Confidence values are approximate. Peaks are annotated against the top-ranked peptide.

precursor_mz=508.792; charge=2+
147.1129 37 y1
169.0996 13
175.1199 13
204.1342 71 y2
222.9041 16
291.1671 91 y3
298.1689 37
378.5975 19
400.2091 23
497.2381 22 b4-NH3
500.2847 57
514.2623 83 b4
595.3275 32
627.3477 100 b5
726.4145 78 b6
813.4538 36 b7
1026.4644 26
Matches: {"IREDIVSGK": 0.99}
Chemical formula: C43H77N13O15
Matched intensity: 69%
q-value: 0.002
Source protein: Peptidyl-prolyl cis-trans isomerase Pin1 (PIN1, Q9SL42)
Protein's organism: Arabidopsis thaliana
Observed mass: 1015.569 Da
Specificity: one end was not made by the enzyme
Order not fixed by the main ion series: I1-D4

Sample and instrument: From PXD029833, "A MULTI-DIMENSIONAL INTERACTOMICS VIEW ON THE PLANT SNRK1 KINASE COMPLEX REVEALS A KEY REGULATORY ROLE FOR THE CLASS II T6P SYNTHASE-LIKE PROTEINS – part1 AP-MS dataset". The biological material was derived from Arabidopsis thaliana. GSrhino tag affinity purification on IgG magnetic beads from total protein extracts (some with DSP cross-linking or digitonin, or TAP), on-bead or in-solution Trypsin/Lys-C digestion, label-free LC-MS/MS on LTQ Orbitrap Velos or Q Exactive. Peptides were produced with trypsin as the protease.